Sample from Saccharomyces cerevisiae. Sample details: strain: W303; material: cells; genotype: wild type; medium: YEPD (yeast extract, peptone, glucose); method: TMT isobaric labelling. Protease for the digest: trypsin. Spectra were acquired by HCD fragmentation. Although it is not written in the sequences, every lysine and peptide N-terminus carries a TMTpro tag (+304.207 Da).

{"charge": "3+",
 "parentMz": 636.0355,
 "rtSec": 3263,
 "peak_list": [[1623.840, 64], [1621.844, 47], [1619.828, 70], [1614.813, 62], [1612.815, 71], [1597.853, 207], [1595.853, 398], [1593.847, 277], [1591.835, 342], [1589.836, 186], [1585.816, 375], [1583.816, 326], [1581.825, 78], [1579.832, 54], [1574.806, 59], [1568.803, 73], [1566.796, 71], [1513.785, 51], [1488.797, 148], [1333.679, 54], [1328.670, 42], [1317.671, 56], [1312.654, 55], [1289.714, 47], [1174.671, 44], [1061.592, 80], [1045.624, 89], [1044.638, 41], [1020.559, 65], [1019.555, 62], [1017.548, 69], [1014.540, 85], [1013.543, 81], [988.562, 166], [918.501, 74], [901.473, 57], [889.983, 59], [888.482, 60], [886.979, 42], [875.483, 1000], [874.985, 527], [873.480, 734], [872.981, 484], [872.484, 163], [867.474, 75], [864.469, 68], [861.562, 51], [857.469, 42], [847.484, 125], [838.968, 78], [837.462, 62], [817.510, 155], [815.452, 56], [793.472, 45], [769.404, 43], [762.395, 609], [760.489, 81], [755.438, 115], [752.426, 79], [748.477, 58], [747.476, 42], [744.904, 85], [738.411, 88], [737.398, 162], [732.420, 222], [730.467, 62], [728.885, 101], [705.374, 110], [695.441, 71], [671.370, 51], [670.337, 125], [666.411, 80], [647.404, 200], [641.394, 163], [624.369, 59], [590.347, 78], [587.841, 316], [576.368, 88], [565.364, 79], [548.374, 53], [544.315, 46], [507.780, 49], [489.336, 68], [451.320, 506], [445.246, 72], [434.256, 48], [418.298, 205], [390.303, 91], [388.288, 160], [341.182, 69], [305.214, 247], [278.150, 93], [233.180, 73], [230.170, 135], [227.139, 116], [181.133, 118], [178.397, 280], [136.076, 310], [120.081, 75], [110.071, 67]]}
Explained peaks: {"y1 +K": 451.32, "y2 +N": 565.36, "y4 +VE(+21.98)": 815.45, "y6 +FV": 1061.59, "y7 +I": 1174.67, "y7²⁺": 587.84, "y8 +D": 1289.71, "y10 +AQ": 1488.80, "y10²⁺": 744.90, "b1 +I": 418.30, "b2 +A": 489.34, "b4 +QD": 732.42, "a1": 390.30, "immonium F": 120.08, "tag ion": 305.21}
Ranked matches:
#1 IAQDIFVVENK and a sodium ion in place of a proton (+21.982 Da), position not fixed by the fragments | 0.40